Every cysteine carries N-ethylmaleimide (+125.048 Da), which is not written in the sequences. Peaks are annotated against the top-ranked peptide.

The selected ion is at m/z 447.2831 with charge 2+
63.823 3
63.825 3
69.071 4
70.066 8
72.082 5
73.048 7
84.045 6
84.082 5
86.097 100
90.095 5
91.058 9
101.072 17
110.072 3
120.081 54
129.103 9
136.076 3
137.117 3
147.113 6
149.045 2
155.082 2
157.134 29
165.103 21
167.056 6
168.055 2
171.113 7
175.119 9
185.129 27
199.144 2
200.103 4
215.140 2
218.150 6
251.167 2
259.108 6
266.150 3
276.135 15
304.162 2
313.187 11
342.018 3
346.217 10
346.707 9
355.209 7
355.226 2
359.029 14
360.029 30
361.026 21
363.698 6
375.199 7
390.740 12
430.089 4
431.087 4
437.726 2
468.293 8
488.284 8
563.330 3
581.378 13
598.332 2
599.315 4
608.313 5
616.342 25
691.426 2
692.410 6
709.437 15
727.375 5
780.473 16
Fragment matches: 147.11 [y1] | 218.15 [y2] | 355.21 [y3] | 468.29 [y4] | 581.38 [y5] | 709.44 [y6] | 355.23 [y6++] | 780.47 [y7] | 390.74 [y7++] | 185.13 [b2] | 313.19 [b3] | 129.10 [y1-H2O] | 692.41 [y6-NH3] | 346.71 [y6-NH3++] | 157.13 [a2] | 200.10 [int(AQ)] | 84.05 [Q-NH3 immonium] | 84.08 [K-NH3 immonium] | 86.10 [L/I immonium] | 101.07 [Q immonium] | 110.07 [H immonium]
Ranking: {"IAQLLHAK": "confident, 99%"}
Modified residues: none
Chemical formula: C41H72N12O10
Precursor error: +2.5 ppm
Share of listed intensity explained: 48%
Bond coverage: 7 of 7
Precursor neutral mass: 892.552 Da
Residues the ladder does not order: none

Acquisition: The sample was taken from Drosophila melanogaster. Conditions of this sample: strain: S2R+; material: cells; silac mix: Hakai knockdown (heavy) vs lacZ control knockdown (light), forward. The proteins underwent trypsin digestion. Fragmentation was carried out by HCD, with Q Exactive Plus as the instrument.